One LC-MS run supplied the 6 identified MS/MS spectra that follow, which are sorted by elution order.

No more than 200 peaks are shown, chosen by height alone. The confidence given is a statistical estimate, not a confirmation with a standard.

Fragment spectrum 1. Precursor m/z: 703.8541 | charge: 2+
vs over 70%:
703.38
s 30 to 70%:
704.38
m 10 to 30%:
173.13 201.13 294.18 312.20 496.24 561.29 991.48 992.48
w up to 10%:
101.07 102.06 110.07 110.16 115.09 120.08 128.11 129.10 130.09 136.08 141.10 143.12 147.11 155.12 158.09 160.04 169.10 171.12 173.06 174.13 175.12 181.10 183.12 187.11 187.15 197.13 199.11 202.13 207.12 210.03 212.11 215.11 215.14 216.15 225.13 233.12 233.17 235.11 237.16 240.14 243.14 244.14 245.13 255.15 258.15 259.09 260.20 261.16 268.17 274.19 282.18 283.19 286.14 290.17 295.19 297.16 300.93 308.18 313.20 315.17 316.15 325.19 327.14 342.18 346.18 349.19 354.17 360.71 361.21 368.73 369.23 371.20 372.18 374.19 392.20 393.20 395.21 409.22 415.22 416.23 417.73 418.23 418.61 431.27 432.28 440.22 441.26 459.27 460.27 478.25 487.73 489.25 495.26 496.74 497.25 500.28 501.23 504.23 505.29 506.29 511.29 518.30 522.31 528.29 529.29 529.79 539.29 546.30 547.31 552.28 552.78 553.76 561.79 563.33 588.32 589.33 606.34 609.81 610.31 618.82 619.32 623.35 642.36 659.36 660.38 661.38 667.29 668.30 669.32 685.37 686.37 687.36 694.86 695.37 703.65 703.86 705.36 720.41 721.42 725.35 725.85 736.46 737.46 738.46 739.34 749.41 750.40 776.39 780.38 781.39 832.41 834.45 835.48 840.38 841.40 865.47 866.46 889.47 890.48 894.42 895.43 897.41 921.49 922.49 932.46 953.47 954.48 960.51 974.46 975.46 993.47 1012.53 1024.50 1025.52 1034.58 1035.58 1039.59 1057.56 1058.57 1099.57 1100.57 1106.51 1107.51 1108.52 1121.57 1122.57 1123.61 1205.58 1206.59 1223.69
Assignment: DGLPALTM(ox)NTTEK
Match confidence: 90%
Calculated mass: 1405.6759 Da
Bonds covered: 7 of 12
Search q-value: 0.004
Order taken from the database: D1-G2, M8-E12
Ion assignments:
102.06: E immonium
129.10: y1-H2O+
130.09: y1-NH3+
147.11: y1+
173.06: b2+
258.15: a3+
286.14: b3+
552.28: y10-H2O++
552.78: y10-H2O++ 13C
561.29: y10++
561.79: y10++ 13C
739.34: y6+
776.39: y7-CH4SO+
840.38: y7+
889.47: y8-CH4SO+
890.48: y8-CH4SO+ 13C
953.47: y8+
954.48: y8+ 13C
960.51: y9-CH4SO+
1024.50: y9+
1057.56: y10-CH4SO+
1058.57: y10-CH4SO+ 13C
1121.57: y10+
1122.57: y10+ 13C
Likely also present: GIHSFYNLSAAAR/2 at m/z 703.87, with b2+ 171.12, y1+ 175.12, b3+ 308.18, b4+ 395.21, y8+ 865.47, y10+ 1099.57

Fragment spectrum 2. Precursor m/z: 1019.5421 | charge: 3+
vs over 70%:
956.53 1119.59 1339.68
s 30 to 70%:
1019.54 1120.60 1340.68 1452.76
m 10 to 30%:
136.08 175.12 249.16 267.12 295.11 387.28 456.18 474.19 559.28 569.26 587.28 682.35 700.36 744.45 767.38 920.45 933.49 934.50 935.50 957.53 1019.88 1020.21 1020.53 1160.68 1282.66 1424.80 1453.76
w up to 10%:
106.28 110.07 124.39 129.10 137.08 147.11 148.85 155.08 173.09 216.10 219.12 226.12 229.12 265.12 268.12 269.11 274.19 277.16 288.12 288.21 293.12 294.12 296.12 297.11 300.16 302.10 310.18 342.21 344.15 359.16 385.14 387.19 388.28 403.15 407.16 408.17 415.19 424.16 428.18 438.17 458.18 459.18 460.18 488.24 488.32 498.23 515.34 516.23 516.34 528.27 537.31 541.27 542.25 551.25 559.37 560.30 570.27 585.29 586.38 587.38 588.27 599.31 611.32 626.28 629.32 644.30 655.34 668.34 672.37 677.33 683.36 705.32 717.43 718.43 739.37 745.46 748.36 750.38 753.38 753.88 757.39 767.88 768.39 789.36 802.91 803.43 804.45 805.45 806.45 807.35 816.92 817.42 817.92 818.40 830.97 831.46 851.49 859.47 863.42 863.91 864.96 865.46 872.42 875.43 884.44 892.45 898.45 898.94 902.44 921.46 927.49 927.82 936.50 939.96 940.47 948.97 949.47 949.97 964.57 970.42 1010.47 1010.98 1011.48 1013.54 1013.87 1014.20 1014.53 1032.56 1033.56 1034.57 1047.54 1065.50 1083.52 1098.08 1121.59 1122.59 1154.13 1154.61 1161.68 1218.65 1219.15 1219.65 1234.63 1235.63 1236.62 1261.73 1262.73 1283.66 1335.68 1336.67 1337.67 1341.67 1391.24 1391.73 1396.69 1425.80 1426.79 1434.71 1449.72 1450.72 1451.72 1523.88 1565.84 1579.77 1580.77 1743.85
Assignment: YITDKELANGYQHVYTPVLSNLNLYK
Match confidence: 90%
Calculated mass: 3055.5655 Da
Bonds covered: 12 of 25
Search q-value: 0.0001
Order taken from the database: Y1-I2, T3-K5, L7-A8, N9-Q12, P17-L22, N23-L24
Ion assignments:
110.07: H immonium
129.10: y1-H2O+
136.08: Y immonium
137.08: Y immonium 13C
147.11: y1+
249.16: a2+
277.16: b2+
310.18: y2+
537.31: y4+
750.38: b6+
767.38: b13++
767.88: b13++ 13C
768.39: b13++ 13C2
816.92: b14++
817.42: b14++ 13C
817.92: b14++ 13C2
830.97: y14++
831.46: y14++ 13C
898.45: b15++
927.49: y24+++
927.82: y24+++ 13C
934.50: b8+
935.50: b8+ 13C
936.50: b8+ 13C2
939.96: b16-H2O++
940.47: b16-H2O++ 13C
948.97: b16++
949.47: b16++ 13C
949.97: b16++ 13C2
1013.54: prec-H2O+++
1013.87: prec-H2O+++ 13C
1014.20: prec-H2O+++ 13C2
1014.53: prec-H2O+++ 13C3
1019.54: prec+++
1019.88: prec+++ 13C
1020.21: prec+++ 13C2
1154.13: y20++
1160.68: y10+
1161.68: y10+ 13C
1218.65: y21++
1219.15: y21++ 13C
1219.65: y21++ 13C2
1261.73: y11+
1262.73: y11+ 13C
1396.69: b12+
1424.80: y12+
1425.80: y12+ 13C
1426.79: y12+ 13C2
Likely also present: ATADDILGYYPDGQATVLR/2 at m/z 1020.02, with b2+ 173.09, y1+ 175.12, y2+ 288.21, b4+ 359.16, y3+ 387.28, b5+ 474.19, y4+ 488.32, y5+ 559.37, b7+ 700.36, y7+ 744.45, y8+ 859.47, b9+ 920.45, y9+ 956.53, b10+ 1083.52, y10+ 1119.59, y11+ 1282.66, y12+ 1339.68, y13+ 1452.76, y14+ 1565.84

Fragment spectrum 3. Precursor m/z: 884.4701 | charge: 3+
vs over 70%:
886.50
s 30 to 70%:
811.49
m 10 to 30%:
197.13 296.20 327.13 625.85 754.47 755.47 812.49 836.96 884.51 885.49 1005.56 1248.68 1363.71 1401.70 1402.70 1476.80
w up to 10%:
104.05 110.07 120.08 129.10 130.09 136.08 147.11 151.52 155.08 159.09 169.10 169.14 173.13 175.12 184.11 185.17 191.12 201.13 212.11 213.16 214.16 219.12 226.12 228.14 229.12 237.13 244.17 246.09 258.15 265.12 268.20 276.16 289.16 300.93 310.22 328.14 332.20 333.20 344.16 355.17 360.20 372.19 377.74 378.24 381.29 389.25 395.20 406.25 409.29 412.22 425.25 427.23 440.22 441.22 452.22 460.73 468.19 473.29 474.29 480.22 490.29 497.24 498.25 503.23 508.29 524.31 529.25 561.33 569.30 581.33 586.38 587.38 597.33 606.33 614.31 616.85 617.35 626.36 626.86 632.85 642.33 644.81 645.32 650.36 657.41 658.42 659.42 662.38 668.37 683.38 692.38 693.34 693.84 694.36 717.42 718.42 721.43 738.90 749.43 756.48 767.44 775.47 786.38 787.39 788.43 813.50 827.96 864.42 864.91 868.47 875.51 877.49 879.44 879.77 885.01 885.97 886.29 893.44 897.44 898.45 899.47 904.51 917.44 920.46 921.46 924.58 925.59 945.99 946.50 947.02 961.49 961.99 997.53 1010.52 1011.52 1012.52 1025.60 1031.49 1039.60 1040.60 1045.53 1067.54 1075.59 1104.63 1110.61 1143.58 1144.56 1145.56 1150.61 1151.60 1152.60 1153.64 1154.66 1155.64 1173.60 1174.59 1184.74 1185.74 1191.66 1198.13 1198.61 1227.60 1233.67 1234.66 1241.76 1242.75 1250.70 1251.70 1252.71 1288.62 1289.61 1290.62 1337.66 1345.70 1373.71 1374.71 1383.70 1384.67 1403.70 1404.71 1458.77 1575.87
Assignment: SGINMGTVHIYDIPNDLGPALINAR
Match confidence: 99%
Calculated mass: 2650.3537 Da
Bonds covered: 17 of 24
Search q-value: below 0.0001
From protein: DUF2207 domain-containing protein (KII88_09395, A0AB35G2D5)
Residues: 295-319
Taxon: Leuconostoc gelidum
Order taken from the database: S1-I3, G6-H9, Y11-D12, N23-A24
Ion assignments:
104.05: M immonium
110.07: H immonium
136.08: Y immonium
175.12: y1+
226.12: int(GPA)
258.15: b3+
327.13: int(PND)
328.14: int(PND) 13C
355.17: b4-NH3+
360.20: y3+
372.19: b4+
377.74: y7++
378.24: y7++ 13C
406.25: y8++
440.22: b9-H2O++
473.29: y4+
474.29: y4+ 13C
497.24: int(PNDLG)
498.25: int(PNDLG) 13C
503.23: b5+
529.25: int(HIYD)
586.38: y5+
587.38: y5+ 13C
616.85: y12-H2O++
617.35: y12-NH3++
625.85: y12++
626.36: y12++ 13C
626.86: y12++ 13C2
644.81: b12++
645.32: b12++ 13C
657.41: y6+
658.42: y6+ 13C
659.42: y6+ 13C2
754.47: y7+
755.47: y7+ 13C
756.48: y7+ 13C2
811.49: y8+
812.49: y8+ 13C
813.50: y8+ 13C2
864.42: b16++
864.91: b16++ 13C
897.44: b9+
924.58: y9+
925.59: y9+ 13C
1010.52: b10+
1039.60: y10+
1040.60: y10+ 13C
1153.64: y11+
1154.66: y11+ 13C
1233.67: y12-NH3+
1250.70: y12+
1251.70: y12+ 13C
1252.71: y12+ 13C2
1288.62: b12+
1373.71: a13+
1374.71: a13+ 13C
1383.70: b13-H2O+
1384.67: b13-NH3+
1401.70: b13+
1402.70: b13+ 13C
1403.70: b13+ 13C2
1404.71: b13+ 13C3

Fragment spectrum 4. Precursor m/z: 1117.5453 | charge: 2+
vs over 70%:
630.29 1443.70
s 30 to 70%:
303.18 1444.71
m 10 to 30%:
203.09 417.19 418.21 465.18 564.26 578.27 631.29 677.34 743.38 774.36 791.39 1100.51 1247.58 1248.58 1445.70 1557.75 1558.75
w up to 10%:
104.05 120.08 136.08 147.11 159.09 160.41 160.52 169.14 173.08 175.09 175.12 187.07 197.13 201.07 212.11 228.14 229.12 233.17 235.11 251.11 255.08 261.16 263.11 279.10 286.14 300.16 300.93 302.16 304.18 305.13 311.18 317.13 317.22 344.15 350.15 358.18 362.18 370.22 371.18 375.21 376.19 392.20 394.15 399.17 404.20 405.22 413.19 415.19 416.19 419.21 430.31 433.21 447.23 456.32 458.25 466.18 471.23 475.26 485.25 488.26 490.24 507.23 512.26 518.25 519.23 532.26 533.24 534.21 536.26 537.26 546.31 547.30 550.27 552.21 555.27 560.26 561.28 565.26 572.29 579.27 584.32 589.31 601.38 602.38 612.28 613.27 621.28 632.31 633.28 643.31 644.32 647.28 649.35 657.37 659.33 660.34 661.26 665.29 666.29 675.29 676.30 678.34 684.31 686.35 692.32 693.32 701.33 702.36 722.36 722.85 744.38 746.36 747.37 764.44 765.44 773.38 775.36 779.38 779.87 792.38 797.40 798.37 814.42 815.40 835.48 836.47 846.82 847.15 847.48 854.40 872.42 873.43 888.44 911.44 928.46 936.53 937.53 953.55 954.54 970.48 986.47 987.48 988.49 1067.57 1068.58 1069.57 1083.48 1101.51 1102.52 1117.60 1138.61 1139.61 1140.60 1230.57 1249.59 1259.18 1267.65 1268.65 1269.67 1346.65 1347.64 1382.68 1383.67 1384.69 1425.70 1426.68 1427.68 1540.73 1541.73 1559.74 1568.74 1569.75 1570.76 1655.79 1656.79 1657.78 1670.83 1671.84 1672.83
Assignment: MAVDFLNPVFNNELPDDQR
Match confidence: 99%
Calculated mass: 2233.0474 Da
Bonds covered: 17 of 18
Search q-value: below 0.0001
From protein: Glucose-6-phosphate isomerase (pgi, A0AB35FY63)
Residues: 90-108
Taxon: Leuconostoc gelidum
Order taken from the database: M1-A2
Ion assignments:
104.05: M immonium
120.08: F immonium
169.14: int(PV-CO)
175.09: a2+
175.12: y1+
197.13: int(PV)
203.09: b2+
212.11: int(NP)
228.14: int(LN)
233.17: int(FL-CO)
235.11: int(DF-CO)
261.16: int(FL)
263.11: int(DF)
286.14: int(AVD)
302.16: b3+
303.18: y2+
304.18: y2+ 13C
311.18: int(NPV)
362.18: int(VDF)
375.21: int(FLN)
376.19: int(DFL)
417.19: b4+
418.21: y3+
419.21: y3+ 13C
433.21: int(AVDF)
471.23: int(NNEL)
475.26: int(VDFL)
490.24: int(DFLN)
533.24: y4+
536.26: a5+
537.26: a5+ 13C
564.26: b5+
565.26: b5+ 13C
572.29: int(PVFNN)
612.28: y5-H2O+
613.27: y5-NH3+
630.29: y5+
631.29: y5+ 13C
649.35: a6+
659.33: b6-H2O+
677.34: b6+
701.33: int(PVFNNE)
722.36: y12++
722.85: y12++ 13C
743.38: y6+
744.38: y6+ 13C
773.38: b7-H2O+
774.36: b7-NH3+
775.36: b7-NH3+ 13C
779.38: y13++
791.39: b7+
792.38: b7+ 13C
872.42: y7+
873.43: y7+ 13C
888.44: b8+
970.48: b9-NH3+
986.47: y8+
1083.48: y9-NH3+
1100.51: y9+
1101.51: y9+ 13C
1102.52: y9+ 13C2
1247.58: y10+
1248.58: y10+ 13C
1249.59: y10+ 13C2
1346.65: y11+
1347.64: y11+ 13C
1425.70: y12-H2O+
1426.68: y12-NH3+
1427.68: y12-NH3+ 13C
1443.70: y12+
1444.71: y12+ 13C
1445.70: y12+ 13C2
1540.73: y13-NH3+
1541.73: y13-NH3+ 13C
1557.75: y13+
1558.75: y13+ 13C
1559.74: y13+ 13C2
1670.83: y14+
1671.84: y14+ 13C
1672.83: y14+ 13C2
Likely also present: ADIDYSWDEAMTAYGNLGIK/2 at m/z 1117.02, with y1+ 147.11, b2+ 187.07, b3+ 300.16, y3+ 317.22, b4+ 415.19, y4+ 430.31, y6+ 601.38, y7+ 764.44, y8+ 835.48, y9+ 936.53, y10+ 1067.57, y11+ 1138.61, y12+ 1267.65, y13+ 1382.68, y15+ 1655.79

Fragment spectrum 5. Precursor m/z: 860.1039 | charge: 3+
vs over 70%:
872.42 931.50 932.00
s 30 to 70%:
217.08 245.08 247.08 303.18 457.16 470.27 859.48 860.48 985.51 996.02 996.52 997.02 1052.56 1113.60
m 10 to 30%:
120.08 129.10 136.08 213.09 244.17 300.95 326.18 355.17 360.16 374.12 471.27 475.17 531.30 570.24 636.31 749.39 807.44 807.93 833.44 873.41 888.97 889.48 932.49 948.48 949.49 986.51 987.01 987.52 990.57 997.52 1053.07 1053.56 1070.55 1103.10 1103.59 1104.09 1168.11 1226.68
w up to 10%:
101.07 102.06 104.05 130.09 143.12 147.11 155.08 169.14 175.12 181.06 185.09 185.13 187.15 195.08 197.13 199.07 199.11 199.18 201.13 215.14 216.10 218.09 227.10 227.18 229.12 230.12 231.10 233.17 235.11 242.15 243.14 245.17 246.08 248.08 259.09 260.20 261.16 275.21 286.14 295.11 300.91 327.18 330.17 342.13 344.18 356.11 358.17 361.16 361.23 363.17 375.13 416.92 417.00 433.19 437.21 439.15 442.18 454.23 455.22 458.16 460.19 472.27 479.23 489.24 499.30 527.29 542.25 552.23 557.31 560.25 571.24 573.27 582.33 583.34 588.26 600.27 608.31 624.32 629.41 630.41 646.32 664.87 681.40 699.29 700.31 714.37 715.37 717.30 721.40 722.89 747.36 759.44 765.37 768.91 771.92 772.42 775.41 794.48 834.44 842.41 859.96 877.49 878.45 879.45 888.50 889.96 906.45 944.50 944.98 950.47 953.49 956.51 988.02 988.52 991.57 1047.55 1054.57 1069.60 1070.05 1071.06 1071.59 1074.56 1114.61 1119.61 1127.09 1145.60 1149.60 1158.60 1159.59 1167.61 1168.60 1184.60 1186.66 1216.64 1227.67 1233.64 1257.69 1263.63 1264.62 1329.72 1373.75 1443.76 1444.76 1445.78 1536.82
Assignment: DEETLEPVEYFIKLPEDIDQR
Match confidence: 99%
Calculated mass: 2577.2486 Da
Bonds covered: 16 of 20
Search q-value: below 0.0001
Order taken from the database: D1-E2, P7-V8, P15-E16, I18-D19
Ion assignments:
101.07: Q immonium
102.06: E immonium
120.08: F immonium
136.08: Y immonium
169.14: int(PV-CO)
175.12: y1+
187.15: int(TL-CO)
197.13: int(PV)
199.11: int(EP-CO)
201.13: int(VE-CO)
213.09: int(ET-H2O)
215.14: int(TL)
217.08: a2+
218.09: a2+ 13C
227.10: int(EP)
229.12: int(VE)
231.10: int(ET)
233.17: int(FI-CO)
243.14: int(LE)
245.08: b2+
246.08: b2+ 13C
259.09: int(EE)
261.16: int(FI)
303.18: y2+
326.18: int(EPV)
327.18: int(EPV) 13C
342.13: int(PED)
344.18: int(ETL)
356.11: b3-H2O+
358.17: int(EDI)
374.12: b3+
375.13: b3+ 13C
457.16: b4-H2O+
458.16: b4-H2O+ 13C
475.17: b4+
489.24: int(PVEY)
531.30: y4+
557.31: y9++
570.24: b5-H2O+
571.24: b5-H2O+ 13C
588.26: b5+
636.31: int(PVEYF)
646.32: y5+
699.29: b6-H2O+
717.30: b6+
768.91: y12++
833.44: y13++
872.42: y7+
873.41: y7+ 13C
931.50: y15++
932.00: y15++ 13C
985.51: y8+
986.51: y8+ 13C
987.01: y16-H2O++
996.02: y16++
996.52: y16++ 13C
997.02: y16++ 13C2
997.52: y16++ 13C3
1052.56: y17++
1053.07: y17++ 13C
1053.56: y17++ 13C2
1103.10: y18++
1103.59: y18++ 13C
1104.09: y18++ 13C2
1113.60: y9+
1114.61: y9+ 13C
1158.60: y19-H2O++
1167.61: y19++
1168.11: y19++ 13C
1168.60: y19++ 13C2
1226.68: y10+
1373.75: y11+
1536.82: y12+

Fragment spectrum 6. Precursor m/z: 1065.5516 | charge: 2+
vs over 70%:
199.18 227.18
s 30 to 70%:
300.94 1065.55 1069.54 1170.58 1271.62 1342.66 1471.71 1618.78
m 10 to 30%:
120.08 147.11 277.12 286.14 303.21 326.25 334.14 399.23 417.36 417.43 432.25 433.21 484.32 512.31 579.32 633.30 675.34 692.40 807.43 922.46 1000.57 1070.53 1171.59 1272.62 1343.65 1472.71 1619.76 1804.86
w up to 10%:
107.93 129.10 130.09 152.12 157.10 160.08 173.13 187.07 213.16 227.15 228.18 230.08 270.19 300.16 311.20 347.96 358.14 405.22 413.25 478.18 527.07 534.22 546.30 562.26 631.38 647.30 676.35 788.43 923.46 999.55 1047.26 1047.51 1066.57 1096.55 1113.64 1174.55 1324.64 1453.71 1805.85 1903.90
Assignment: IIVGEFEATTFDDLFEGVK
Match confidence: 99%
Calculated mass: 2129.0569 Da
Bonds covered: 15 of 18
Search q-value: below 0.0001
Order taken from the database: G4-E5, G17-V18
Ion assignments:
120.08: F immonium
129.10: y1-H2O+
130.09: y1-NH3+
147.11: y1+
157.10: int(VG)
187.07: int(GE)
199.18: a2+
213.16: int(IV)
227.18: b2+
228.18: b2+ 13C
270.19: int(IVG)
277.12: int(EF)
286.14: int(VGE)
303.21: y3+
326.25: b3+
334.14: int(GEF)
399.23: int(IVGE)
432.25: y4+
433.21: int(VGEF)
484.32: a5+
512.31: b5+
579.32: y5+
692.40: y6+
788.43: b7+
807.43: y7+
922.46: y8+
923.46: y8+ 13C
1065.55: prec++
1069.54: y9+
1170.58: y10+
1171.59: y10+ 13C
1271.62: y11+
1272.62: y11+ 13C
1342.66: y12+
1453.71: y13-H2O+
1471.71: y13+
1472.71: y13+ 13C
1618.78: y14+
1804.86: y16+
1805.85: y16+ 13C
1903.90: y17+

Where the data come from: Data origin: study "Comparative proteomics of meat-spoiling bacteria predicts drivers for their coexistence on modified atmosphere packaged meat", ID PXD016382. Conditions of this sample: material: bacterial cells; medium: meat simulation medium; time: exponential growth phase. The proteins had been digested by trypsin. Fragmentation: HCD; instrument: Q Exactive HF-X.